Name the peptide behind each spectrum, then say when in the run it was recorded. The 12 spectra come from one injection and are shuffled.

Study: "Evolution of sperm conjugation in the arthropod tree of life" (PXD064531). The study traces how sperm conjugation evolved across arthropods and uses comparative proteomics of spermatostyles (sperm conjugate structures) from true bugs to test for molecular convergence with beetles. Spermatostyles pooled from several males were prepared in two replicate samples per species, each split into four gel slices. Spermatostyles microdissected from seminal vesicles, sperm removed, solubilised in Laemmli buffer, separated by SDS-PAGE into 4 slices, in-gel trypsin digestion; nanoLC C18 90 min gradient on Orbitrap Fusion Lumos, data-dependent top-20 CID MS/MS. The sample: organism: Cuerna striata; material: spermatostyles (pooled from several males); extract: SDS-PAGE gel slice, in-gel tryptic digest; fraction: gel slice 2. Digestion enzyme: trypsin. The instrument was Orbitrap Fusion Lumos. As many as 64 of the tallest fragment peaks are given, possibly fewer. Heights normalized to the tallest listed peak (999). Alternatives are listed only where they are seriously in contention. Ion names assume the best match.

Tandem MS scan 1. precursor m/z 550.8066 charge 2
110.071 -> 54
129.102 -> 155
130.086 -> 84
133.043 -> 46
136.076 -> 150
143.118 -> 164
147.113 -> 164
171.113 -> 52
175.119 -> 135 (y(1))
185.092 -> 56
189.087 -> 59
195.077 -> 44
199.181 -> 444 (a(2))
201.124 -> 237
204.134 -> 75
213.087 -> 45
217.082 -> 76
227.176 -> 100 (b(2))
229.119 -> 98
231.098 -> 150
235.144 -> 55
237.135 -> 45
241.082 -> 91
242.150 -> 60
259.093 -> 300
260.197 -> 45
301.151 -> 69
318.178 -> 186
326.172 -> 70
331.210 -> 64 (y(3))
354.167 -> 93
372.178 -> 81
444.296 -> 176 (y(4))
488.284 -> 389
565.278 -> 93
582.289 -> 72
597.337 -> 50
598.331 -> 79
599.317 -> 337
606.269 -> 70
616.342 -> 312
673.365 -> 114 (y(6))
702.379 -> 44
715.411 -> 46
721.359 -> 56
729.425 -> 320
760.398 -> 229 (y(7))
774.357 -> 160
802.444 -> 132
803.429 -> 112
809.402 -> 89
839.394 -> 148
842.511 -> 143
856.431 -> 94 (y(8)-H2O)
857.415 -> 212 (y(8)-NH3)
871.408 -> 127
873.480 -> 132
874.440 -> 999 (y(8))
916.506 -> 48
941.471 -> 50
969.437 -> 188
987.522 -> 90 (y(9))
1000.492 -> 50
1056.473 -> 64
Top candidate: LINSNDIGVR
Conf.: 99%
Elution time: 54.7 minutes

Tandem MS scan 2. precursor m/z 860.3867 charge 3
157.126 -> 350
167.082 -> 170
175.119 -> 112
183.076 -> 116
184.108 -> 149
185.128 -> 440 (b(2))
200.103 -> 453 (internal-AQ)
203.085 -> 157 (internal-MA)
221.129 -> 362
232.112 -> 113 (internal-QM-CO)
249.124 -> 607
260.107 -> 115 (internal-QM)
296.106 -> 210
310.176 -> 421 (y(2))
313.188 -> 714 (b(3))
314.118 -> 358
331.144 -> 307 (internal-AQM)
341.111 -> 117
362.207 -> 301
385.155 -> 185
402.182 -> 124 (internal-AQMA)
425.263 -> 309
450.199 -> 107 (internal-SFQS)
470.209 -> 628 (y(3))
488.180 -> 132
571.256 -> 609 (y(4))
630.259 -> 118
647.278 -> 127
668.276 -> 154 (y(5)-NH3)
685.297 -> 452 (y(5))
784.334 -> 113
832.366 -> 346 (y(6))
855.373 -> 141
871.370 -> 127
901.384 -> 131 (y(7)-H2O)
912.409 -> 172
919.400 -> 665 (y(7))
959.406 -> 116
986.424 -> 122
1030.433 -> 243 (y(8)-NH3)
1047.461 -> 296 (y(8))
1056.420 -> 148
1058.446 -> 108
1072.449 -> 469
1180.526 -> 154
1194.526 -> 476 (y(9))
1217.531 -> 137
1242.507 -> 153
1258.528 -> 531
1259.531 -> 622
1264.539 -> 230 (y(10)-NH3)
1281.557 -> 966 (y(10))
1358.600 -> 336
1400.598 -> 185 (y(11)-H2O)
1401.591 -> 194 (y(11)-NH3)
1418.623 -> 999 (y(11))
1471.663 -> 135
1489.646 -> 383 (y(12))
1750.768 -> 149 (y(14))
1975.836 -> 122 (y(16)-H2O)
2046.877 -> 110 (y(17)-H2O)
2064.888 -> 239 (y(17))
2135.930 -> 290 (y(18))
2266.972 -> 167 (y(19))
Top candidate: LAQMAAQDNFAHSFQSFNTC(cam)YK
Conf.: 99%
Elution time: 81.0 minutes

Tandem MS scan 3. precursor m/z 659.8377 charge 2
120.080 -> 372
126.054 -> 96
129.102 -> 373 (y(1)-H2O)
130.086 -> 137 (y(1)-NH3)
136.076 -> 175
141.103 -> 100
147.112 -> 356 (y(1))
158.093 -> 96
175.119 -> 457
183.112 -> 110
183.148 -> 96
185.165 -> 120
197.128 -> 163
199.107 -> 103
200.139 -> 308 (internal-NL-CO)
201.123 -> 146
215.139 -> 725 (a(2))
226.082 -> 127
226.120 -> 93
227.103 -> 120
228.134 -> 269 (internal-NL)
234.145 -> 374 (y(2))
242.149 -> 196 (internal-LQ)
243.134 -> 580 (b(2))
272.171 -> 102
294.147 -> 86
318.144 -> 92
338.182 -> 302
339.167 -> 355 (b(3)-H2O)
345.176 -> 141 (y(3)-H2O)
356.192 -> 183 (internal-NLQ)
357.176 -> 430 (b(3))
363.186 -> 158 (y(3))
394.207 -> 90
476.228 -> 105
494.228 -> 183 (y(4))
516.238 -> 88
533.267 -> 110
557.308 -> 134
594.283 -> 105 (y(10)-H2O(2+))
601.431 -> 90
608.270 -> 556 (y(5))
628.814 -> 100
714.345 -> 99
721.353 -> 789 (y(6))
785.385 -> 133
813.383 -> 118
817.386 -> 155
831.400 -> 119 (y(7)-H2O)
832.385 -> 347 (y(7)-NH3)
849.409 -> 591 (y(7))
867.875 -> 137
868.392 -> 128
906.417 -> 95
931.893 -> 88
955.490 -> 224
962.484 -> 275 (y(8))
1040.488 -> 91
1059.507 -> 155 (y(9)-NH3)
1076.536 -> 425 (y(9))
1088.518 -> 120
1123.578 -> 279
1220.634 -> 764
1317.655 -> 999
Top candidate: LENLQINMESK
Conf.: 99%
Elution time: 64.1 minutes

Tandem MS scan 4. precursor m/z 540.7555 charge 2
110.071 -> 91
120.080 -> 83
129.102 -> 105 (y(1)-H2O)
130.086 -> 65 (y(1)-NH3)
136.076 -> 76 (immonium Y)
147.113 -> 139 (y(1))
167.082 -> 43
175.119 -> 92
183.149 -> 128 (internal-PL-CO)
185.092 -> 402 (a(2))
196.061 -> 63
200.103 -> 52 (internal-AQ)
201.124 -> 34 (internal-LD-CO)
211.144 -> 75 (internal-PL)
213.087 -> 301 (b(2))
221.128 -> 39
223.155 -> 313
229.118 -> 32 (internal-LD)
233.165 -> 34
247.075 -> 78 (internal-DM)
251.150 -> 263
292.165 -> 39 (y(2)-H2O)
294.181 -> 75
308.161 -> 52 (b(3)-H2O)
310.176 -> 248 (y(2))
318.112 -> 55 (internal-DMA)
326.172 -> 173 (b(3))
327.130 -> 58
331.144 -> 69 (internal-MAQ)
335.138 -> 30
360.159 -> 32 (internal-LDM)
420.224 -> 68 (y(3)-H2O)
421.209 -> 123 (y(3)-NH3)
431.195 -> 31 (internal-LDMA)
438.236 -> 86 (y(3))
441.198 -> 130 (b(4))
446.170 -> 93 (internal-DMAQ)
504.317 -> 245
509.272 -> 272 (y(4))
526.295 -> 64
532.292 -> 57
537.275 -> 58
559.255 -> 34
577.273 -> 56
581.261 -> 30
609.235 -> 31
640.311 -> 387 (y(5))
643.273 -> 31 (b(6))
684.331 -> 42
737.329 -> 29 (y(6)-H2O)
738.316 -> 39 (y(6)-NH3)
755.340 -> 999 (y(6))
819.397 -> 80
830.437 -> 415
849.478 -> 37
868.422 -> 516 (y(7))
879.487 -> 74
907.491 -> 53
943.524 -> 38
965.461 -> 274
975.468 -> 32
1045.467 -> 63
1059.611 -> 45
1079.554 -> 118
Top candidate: DPLDMAQYK
Conf.: 99%
Elution time: 66.3 minutes

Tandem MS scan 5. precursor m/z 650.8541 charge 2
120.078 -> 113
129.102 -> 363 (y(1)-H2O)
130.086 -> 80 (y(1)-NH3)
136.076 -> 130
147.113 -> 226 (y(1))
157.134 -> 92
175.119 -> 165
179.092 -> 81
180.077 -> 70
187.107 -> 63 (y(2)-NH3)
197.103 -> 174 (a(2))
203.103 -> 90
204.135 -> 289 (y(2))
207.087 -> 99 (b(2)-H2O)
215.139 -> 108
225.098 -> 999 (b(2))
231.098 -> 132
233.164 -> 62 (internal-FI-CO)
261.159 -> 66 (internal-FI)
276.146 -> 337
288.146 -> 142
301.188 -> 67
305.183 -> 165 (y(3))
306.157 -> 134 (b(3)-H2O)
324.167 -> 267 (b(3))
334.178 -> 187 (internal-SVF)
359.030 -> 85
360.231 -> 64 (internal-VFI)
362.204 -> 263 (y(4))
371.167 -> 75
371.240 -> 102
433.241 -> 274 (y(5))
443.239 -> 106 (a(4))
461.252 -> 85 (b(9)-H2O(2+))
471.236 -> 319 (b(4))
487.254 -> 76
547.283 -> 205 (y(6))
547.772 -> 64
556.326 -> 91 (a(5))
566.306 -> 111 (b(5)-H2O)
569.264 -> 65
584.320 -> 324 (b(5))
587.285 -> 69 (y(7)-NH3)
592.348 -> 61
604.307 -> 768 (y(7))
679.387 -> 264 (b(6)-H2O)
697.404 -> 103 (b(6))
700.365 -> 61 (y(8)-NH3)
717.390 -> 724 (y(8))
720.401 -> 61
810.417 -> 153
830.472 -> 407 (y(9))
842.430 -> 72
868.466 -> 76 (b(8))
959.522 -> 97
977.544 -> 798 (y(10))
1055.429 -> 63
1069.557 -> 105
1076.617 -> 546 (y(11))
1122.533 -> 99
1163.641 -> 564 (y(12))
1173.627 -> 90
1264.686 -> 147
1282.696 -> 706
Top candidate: HSVFIIGNAGTGK
Conf.: 99%
Elution time: 59.2 minutes

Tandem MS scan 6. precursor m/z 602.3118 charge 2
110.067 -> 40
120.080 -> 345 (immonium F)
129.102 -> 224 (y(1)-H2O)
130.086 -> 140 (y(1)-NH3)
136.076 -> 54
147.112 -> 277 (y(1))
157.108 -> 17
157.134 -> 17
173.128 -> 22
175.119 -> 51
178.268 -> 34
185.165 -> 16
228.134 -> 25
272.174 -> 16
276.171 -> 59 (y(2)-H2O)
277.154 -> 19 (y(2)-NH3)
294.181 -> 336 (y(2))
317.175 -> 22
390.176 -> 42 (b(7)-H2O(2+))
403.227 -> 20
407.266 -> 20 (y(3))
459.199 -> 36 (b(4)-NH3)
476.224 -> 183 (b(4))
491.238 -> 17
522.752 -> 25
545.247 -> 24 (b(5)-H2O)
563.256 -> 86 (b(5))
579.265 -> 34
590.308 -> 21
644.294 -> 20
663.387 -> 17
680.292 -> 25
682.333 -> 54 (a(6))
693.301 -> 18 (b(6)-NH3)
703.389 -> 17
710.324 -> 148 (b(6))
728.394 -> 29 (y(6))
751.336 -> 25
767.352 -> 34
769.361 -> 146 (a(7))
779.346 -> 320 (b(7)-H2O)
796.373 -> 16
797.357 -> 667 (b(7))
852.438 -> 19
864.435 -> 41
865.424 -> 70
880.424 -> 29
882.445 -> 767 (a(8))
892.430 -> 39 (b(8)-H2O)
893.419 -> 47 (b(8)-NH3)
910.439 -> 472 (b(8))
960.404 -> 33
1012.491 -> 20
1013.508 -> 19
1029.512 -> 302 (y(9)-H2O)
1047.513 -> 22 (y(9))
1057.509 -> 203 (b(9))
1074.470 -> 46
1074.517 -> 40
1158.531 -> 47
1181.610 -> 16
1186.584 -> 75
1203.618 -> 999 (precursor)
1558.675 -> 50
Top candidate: RFGDSFSIFK
Conf.: 99%
Elution time: 84.4 minutes

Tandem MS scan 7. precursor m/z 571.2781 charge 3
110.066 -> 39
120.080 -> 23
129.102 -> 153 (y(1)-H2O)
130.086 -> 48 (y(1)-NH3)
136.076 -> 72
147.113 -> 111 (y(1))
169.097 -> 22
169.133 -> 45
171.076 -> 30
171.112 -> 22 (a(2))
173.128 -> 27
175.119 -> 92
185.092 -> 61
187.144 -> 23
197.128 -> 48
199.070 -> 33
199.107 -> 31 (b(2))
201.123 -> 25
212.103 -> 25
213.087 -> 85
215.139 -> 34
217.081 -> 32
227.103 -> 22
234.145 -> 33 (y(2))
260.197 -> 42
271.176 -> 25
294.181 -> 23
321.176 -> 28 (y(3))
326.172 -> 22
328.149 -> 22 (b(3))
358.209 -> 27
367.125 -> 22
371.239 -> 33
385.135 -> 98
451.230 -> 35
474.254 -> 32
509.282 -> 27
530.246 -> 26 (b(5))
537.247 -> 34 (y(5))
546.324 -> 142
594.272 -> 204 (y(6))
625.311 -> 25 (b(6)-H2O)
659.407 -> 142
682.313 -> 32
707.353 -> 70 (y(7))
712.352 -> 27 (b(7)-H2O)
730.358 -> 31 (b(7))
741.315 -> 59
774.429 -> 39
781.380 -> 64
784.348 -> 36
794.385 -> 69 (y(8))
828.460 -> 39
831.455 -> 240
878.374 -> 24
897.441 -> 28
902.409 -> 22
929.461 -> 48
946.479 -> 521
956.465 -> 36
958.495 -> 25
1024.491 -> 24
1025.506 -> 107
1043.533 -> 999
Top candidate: TPETTLSSTSLGSESSK
Conf.: 99%
Another precursor seems to contribute: VPDGDIGTQLK/2 at m/z 571.81, with b(2) 197.128, y(2) 260.197, y(5) 546.324, y(6) 659.407, y(7) 774.429, y(8) 831.455, y(9) 946.479, y(10) 1043.533
Elution time: 53.5 minutes

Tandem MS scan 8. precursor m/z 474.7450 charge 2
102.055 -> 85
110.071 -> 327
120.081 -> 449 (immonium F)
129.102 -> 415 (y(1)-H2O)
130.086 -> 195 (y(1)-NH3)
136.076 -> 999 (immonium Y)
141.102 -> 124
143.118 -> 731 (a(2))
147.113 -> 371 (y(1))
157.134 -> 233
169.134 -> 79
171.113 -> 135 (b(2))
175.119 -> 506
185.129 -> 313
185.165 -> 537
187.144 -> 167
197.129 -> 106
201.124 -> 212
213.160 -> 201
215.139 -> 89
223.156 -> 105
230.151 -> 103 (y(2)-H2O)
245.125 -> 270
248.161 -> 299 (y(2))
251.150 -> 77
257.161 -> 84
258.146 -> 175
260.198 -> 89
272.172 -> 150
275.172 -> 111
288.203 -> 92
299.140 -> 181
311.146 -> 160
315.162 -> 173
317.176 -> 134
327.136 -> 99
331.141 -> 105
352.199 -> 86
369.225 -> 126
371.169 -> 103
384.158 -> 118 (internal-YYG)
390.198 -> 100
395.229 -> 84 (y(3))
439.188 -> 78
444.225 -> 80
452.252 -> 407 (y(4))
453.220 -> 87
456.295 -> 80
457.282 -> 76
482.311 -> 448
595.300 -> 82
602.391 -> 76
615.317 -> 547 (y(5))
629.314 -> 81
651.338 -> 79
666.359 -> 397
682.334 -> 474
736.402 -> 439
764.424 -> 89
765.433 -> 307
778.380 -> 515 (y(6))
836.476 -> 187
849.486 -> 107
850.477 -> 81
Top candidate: GLYYGFTK
Conf.: 99%
Elution time: 65.2 minutes

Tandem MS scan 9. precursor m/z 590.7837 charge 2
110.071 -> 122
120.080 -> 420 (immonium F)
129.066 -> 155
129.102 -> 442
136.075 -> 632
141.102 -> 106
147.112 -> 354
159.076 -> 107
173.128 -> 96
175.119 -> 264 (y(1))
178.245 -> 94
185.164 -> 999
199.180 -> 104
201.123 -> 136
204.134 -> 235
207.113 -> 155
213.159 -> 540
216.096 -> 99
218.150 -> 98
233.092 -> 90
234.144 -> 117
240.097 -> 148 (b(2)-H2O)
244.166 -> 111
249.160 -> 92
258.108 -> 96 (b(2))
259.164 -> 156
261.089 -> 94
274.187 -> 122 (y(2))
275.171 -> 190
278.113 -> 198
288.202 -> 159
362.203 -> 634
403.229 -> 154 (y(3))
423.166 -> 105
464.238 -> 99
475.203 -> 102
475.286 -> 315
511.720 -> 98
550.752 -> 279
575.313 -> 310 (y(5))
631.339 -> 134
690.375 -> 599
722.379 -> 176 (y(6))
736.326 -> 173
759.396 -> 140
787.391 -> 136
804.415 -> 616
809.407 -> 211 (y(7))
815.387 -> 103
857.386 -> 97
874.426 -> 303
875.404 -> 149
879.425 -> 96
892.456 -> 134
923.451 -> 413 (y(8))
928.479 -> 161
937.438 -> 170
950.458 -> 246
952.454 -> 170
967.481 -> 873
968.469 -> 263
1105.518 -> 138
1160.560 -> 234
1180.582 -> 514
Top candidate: EQNSFTAEVR
Conf.: 99%
Elution time: 47.3 minutes

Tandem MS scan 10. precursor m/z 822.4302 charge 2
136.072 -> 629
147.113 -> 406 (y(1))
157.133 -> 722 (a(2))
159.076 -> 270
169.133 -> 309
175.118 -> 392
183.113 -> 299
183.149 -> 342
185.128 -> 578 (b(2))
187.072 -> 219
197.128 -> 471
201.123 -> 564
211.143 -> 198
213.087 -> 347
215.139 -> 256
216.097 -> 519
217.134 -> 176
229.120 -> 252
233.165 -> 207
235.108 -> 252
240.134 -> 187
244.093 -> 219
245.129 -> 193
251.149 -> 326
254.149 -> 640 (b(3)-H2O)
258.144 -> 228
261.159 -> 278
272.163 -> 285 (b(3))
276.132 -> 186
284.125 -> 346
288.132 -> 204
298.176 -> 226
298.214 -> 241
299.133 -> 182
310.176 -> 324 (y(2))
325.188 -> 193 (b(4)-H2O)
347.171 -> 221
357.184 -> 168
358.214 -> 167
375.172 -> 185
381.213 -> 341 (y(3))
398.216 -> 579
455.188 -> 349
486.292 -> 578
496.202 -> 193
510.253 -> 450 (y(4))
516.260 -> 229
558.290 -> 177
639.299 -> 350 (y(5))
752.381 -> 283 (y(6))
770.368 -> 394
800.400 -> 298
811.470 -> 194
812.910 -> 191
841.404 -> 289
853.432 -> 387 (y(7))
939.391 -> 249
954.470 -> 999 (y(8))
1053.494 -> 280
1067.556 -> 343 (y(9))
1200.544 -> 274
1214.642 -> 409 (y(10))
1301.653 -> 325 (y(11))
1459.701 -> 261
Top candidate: ALSASFLTTLEEAYK
Conf.: 99%
Elution time: 106.0 minutes

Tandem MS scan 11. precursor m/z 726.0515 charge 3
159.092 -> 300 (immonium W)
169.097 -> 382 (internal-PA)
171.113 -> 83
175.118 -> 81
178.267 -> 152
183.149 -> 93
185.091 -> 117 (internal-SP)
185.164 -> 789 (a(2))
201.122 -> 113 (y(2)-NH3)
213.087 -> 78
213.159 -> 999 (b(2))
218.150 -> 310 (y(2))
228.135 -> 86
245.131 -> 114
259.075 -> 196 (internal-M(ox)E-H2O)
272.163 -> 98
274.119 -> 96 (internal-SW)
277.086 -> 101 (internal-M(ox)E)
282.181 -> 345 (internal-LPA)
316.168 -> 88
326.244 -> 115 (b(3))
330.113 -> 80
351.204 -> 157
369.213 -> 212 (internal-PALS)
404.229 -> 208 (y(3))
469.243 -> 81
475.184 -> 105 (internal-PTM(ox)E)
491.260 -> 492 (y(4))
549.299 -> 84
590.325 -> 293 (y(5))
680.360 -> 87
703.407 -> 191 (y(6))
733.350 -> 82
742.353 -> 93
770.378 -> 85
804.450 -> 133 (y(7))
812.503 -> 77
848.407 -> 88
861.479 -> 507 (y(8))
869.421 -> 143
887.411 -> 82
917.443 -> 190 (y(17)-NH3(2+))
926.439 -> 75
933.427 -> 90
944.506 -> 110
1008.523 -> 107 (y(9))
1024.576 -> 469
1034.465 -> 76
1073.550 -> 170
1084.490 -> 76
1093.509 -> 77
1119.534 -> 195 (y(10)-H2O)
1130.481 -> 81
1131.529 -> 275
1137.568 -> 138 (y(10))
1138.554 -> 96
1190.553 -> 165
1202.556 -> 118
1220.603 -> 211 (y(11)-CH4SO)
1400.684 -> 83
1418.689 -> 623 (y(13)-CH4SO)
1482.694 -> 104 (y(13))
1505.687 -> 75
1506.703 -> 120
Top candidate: VLLPALSPTM(ox)EM(ox)GTIVSWAK
Conf.: 99%
Elution time: 101.5 minutes

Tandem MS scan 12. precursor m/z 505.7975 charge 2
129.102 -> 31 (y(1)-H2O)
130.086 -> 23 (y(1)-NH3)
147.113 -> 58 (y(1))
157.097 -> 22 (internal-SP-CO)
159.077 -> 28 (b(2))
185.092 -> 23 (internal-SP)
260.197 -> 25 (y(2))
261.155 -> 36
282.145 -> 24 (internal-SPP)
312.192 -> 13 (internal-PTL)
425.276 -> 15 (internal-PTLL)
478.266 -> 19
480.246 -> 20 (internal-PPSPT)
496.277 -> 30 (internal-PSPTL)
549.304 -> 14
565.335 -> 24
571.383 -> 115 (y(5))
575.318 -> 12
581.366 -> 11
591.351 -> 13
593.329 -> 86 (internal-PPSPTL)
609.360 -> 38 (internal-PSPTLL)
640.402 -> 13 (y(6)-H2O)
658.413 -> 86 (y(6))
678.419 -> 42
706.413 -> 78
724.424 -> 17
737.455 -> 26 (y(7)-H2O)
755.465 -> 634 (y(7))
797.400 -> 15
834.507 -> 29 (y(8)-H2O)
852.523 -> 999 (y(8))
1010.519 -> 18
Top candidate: ASPPSPTLLK
Conf.: 99%
Elution time: 54.4 minutes